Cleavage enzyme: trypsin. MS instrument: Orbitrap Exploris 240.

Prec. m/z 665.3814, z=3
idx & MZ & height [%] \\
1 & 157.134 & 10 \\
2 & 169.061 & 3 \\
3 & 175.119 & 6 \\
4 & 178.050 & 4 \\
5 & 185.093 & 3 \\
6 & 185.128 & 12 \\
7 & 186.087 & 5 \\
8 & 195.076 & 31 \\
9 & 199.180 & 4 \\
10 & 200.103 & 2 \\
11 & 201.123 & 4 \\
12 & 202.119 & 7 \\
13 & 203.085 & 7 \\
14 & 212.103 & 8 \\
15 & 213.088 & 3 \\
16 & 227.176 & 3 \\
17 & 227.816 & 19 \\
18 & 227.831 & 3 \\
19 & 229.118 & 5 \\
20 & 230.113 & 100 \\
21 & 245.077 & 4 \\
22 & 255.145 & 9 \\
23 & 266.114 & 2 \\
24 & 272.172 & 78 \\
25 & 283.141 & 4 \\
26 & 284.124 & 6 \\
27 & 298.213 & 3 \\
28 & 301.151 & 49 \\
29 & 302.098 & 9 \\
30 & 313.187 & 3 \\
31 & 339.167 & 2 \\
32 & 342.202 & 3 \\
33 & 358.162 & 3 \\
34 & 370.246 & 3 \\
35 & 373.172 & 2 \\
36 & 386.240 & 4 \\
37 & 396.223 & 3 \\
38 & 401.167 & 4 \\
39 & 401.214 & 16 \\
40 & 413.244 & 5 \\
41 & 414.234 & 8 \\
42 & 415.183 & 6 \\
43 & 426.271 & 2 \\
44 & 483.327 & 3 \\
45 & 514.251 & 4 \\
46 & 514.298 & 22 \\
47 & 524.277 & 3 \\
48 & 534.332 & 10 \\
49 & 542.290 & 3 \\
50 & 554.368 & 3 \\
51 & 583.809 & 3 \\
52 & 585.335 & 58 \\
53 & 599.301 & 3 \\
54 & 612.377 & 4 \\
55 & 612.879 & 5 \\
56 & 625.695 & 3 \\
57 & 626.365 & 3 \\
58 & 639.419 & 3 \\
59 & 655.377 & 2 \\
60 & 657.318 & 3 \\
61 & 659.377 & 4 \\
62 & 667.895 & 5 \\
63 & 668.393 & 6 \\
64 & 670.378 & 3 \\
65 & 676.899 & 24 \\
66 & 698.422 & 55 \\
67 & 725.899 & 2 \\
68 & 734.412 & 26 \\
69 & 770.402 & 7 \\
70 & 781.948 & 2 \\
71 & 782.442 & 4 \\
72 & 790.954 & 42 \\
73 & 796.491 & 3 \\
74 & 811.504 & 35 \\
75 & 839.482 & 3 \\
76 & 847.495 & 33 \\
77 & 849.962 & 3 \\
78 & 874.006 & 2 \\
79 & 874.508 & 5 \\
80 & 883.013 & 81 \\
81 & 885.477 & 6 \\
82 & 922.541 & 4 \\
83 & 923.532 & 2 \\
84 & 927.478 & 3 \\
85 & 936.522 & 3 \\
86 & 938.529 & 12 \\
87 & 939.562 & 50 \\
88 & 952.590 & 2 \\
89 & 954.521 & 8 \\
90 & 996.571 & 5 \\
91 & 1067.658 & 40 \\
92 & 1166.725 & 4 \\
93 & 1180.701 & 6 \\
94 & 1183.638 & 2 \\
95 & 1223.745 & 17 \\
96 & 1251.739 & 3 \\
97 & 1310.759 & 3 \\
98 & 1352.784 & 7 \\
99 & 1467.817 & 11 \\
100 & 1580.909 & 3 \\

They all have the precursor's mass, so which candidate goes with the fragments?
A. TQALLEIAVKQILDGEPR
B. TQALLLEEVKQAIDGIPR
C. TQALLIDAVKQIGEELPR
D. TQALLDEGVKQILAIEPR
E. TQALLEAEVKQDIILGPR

Choice D, TQALLDEGVKQILAIEPR.

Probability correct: 99%
Matched peaks: {"y1": 175.119, "y2": 272.172, "y3": 401.214, "y4": 514.298, "y5": 585.335, "y6": 698.422, "y7": 811.504, "y8": 939.562, "y9": 1067.658, "y9++": 534.332, "y10": 1166.725, "y11": 1223.745, "y11++": 612.377, "y12": 1352.784, "y12++": 676.899, "y13": 1467.817, "y13++": 734.412, "y14": 1580.909, "y14++": 790.954, "y15++": 847.495, "y16++": 883.013, "b2": 230.113, "b3": 301.151, "b4": 414.234, "b9": 927.478, "b11": 1183.638, "y2-NH3": 255.145, "y8-NH3": 922.541, "y12-H2O++": 667.895, "y13-NH3++": 725.899, "y14-H2O++": 781.948, "y14-NH3++": 782.442, "y16-H2O++": 874.006, "y16-NH3++": 874.508, "y17-NH3++": 938.529, "b2-H2O": 212.103, "b2-NH3": 213.088, "b3-H2O": 283.141, "b3-NH3": 284.124, "b4-H2O": 396.223, "b11-NH3++": 583.809, "a2": 202.119, "a4": 386.240, "prec-H2O+++": 659.377, "AL-CO internal": 157.134, "AL internal": 185.128, "LL-CO internal": 199.180, "QA internal": 200.103, "LD-CO internal": 201.123, "LL internal": 227.176, "LD internal": 229.118, "DE internal": 245.077, "ALL internal": 298.213, "DEG internal": 302.098, "QAL internal": 313.187, "LLD internal": 342.202, "LDE internal": 358.162, "KQI internal": 370.246, "DEGV internal": 401.167, "LDEG internal": 415.183, "QALL internal": 426.271, "KQIL internal": 483.327, "y11++ isotope": 612.879, "y12-H2O++ isotope": 668.393}